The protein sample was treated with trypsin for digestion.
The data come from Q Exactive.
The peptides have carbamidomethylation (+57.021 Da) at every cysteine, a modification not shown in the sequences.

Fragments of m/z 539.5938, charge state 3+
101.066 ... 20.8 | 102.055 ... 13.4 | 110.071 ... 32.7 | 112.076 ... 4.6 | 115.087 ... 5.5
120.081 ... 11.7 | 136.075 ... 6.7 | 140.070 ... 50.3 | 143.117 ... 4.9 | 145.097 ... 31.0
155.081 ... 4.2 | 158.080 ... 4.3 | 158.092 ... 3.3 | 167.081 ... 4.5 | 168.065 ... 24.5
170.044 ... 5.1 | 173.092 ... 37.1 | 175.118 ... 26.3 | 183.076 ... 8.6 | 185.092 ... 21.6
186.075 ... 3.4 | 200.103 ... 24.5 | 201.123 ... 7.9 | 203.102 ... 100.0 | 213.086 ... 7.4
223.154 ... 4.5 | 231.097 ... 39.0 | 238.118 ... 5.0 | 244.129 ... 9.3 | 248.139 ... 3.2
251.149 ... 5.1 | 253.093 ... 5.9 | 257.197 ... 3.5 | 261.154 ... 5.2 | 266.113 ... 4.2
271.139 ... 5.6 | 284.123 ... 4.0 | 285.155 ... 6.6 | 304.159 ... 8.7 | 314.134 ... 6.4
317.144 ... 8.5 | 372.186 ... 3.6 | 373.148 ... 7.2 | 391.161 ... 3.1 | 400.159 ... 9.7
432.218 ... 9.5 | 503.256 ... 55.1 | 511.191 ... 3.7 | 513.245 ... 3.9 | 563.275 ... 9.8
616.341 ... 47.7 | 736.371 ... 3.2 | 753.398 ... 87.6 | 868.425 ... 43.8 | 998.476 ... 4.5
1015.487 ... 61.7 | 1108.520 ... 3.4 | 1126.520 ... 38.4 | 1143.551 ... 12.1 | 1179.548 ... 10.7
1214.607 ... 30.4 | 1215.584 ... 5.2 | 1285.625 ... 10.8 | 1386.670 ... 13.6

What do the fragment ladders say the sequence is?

The neutral mass calculated from the precursor m/z 539.5938 and charge 3+ is 1615.760 Da.

We read the y series from the C-terminus, starting from water plus a proton (19.018):
y1 175.118: +156.100 = R
y2 304.159: +129.041 = E
y3 432.218: +128.059 = Q
y4 503.256: +71.038 = A
y5 616.341: +113.085 = L/I
y6 753.398: +137.057 = H
y7 868.425: +115.027 = D
y8 1015.487: +147.062 = F
y9 1143.551: +128.064 = Q
y11 1285.625: +142.074 = possibly A + A
y12 1386.670: +101.045 = T
Last y ion to whole peptide (MH+): 230.10 = a gap, perhaps E + T, or M + V

Partial sequence: [230.10]T[142.074]QFDHLAQER. L stands for leucine or isoleucine, which have the same mass.

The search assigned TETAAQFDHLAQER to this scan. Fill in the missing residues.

The gap of 230.10 is TE, calculated 230.090.
The gap of 142.074 is AA, calculated 142.074.
Peptide mass: 1615.759 Da (calculated).

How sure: confident, 99%
Fragment matches: 102.055 = immonium E, 110.071 = immonium H, 120.081 = immonium F, 145.097 = internal-TA-CO, 155.081 = internal-TA-H2O, 158.092 = y1-NH3, 173.092 = internal-TA, 175.118 = y1, 200.103 = internal-AQ, 203.102 = a2, 213.086 = b2-H2O, 223.154 = internal-HL-CO, 231.097 = b2, 244.129 = internal-TAA, 251.149 = internal-HL, 253.093 = internal-DH, 271.139 = internal-AAQ, 304.159 = y2, 314.134 = b3-H2O, 372.186 = internal-TAAQ, 391.161 = internal-QFD, 400.159 = internal-FDH, 432.218 = y3, 503.256 = y4, 513.245 = internal-FDHL, 563.275 = y9-H2O^2, 616.341 = y5, 736.371 = y6-NH3, 753.398 = y6, 868.425 = y7, 1015.487 = y8, 1126.520 = y9-NH3, 1143.551 = y9, 1285.625 = y11, 1386.670 = y12